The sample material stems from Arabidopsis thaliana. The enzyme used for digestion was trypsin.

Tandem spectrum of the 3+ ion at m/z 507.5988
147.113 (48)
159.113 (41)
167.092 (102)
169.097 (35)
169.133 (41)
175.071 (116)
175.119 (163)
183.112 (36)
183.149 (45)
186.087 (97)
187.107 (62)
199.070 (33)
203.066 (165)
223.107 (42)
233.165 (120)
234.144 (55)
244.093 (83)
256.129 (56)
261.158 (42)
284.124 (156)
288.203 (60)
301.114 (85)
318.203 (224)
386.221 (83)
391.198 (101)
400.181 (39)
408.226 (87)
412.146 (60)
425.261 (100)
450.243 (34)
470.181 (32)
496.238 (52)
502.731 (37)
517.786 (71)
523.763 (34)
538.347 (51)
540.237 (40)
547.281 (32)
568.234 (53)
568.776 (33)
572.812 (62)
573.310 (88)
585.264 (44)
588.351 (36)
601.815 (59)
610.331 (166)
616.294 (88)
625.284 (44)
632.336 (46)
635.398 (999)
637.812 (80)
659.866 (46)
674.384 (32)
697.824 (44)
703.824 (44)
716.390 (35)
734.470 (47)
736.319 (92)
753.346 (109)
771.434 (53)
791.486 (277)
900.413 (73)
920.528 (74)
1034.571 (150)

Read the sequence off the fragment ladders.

The precursor ion (m/z 507.5988, charge 3+) has a neutral mass of 1519.775 Da.

Here is the y series, read from the C-terminus and starting from water plus a proton (19.018):
y1 175.119: +156.101 = R
y2 288.203: +113.084 = L/I
y3 425.261: +137.058 = H
y4 538.347: +113.086 = L/I
y5 635.398: +97.051 = P
y6 734.470: +99.072 = V
y7 791.486: +57.016 = G
y8 920.528: +129.042 = E
y9 1034.571: +114.043 = N
Last y ion to MH+: 486.21 = a gap, not read here

From these steps alone: {486.21}NEGVPLHLR. Mass does not tell L from I, so L stands for either.

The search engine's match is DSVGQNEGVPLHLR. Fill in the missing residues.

DSVGQ weighs 486.207, for the gap of 486.21.
Total: 1519.774 Da calculated, 1519.775 Da from the precursor.

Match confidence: 99%
Annotation:
159.113,int. SV-CO
169.097,int. SV-H2O
175.071,a2
175.119,y1
186.087,int. GQ
187.107,int. SV
203.066,b2
244.093,int. NE
284.124,b3-H2O
288.203,y2
301.114,int. NEG
318.203,y5(2+)
400.181,int. NEGV
425.261,y3
517.786,y9(2+)
538.347,y4
572.812,y10-H2O(2+)
573.310,y10-NH3(2+)
601.815,y11-NH3(2+)
610.331,y11(2+)
635.398,y5
659.866,y12(2+)
734.470,y6
791.486,y7
920.528,y8
1034.571,y9